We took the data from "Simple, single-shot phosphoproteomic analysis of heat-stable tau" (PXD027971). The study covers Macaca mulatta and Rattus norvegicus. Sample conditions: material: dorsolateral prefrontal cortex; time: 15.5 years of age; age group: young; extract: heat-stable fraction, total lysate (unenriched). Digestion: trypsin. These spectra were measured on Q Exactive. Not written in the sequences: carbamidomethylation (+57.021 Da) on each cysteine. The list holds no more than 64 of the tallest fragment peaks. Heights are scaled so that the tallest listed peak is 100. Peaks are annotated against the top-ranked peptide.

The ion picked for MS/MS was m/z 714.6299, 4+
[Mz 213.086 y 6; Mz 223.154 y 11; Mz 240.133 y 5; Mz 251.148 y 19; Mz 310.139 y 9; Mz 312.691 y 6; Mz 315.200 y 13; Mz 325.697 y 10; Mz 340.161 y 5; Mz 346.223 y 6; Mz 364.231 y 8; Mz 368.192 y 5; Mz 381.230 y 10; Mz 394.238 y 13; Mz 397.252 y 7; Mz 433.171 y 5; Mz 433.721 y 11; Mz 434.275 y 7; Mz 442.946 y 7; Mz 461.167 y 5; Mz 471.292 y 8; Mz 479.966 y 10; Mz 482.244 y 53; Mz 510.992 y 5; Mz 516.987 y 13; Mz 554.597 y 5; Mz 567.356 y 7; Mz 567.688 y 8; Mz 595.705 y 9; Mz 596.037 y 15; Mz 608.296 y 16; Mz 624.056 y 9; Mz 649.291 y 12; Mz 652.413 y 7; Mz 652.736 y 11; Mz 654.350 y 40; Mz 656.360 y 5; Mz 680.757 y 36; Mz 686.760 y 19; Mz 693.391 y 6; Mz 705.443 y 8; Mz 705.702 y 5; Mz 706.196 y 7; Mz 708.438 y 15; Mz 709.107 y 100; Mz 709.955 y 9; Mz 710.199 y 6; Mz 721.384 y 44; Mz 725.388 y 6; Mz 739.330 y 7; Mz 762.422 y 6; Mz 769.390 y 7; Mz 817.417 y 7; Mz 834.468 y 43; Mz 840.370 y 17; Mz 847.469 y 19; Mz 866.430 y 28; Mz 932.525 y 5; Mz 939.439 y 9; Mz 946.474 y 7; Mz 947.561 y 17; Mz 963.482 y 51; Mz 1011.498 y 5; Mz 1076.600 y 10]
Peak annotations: 482.244 y9²⁺, 963.482 y9, 721.384 b6, 834.468 b7, 654.350 y6, 866.430 y8, 251.148 b2, 947.561 b8, 608.296 b5, 315.200 y3, 649.291 PPDPNQ internal, 223.154 a2, 433.721 y8²⁺, 1076.600 b9, 310.139 PPD internal, 364.231 b3, 769.390 y7, 693.391 a6, 346.223 b3-H2O, 213.086 PD internal, 1011.498 y19²⁺, 340.161 PNQ internal, 240.133 PAA internal, 368.192 PAAQ internal
Match: HLIEDLIIESSKFPAAQPPDPNQPAK [very high, 99%]
Molecular formula: C129H203N33O40
Precursor error: +1.4 ppm
Matched intensity: 48%
Bonds covered: 12 of 25
Measured neutral mass: 2854.490 Da